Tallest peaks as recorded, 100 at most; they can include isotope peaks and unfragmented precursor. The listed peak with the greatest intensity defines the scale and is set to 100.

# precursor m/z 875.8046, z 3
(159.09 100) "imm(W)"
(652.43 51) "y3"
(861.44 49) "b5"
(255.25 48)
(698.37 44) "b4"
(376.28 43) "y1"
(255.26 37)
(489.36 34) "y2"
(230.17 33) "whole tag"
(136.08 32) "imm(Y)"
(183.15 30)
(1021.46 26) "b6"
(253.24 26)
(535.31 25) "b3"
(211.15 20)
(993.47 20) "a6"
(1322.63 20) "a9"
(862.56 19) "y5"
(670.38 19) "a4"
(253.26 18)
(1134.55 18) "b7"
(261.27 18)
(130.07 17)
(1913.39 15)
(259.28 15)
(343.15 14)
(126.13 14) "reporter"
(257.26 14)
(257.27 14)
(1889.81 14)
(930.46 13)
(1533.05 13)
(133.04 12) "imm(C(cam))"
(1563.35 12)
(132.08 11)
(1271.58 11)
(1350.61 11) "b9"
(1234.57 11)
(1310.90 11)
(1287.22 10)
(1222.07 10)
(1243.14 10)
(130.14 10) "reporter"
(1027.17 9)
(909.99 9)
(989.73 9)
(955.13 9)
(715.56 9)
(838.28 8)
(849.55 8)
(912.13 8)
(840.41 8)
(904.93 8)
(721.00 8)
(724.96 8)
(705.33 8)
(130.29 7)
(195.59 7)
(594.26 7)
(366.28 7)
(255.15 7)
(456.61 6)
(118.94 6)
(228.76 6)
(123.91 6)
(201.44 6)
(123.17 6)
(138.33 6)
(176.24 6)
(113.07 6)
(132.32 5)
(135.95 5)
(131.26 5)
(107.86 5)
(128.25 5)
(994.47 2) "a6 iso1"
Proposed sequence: (tmt)-FGTYYC(cam)LSEWLNPLYLK(tmt)
Probability: 0.99
Modified residues: a TMT 6/10/11-plex tag on the N-terminus, carbamidomethylation on C6 and a TMT 6/10/11-plex tag on K17 | Calculated mass: 2624.3755 Da | Mass error: +6.3 ppm | Matched intensity: 48% | Backbone bonds with an ion: 10 of 16 | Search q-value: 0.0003 | Protein: alpha-L-fucosidase (MGAL_10B090595, A0A8B6FU21) | Taxon: Mytilus galloprovincialis | Measured neutral mass: 2624.392 Da | Residues the ladder does not order: F1-T3, S8-E9, W10-N12, P13-L14

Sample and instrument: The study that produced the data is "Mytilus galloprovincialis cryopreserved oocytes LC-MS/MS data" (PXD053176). organism=Mytilus galloprovincialis. Sample conditions: material: oocytes; multiplexed conditions: seawater control, DMSO 1.5 M, ethylene glycol 1.5 M, each cryoprotectant with flash freezing or monitored slow freezing; fraction: 8. Digestion was done with trypsin. MS instrument: LTQ Orbitrap Elite.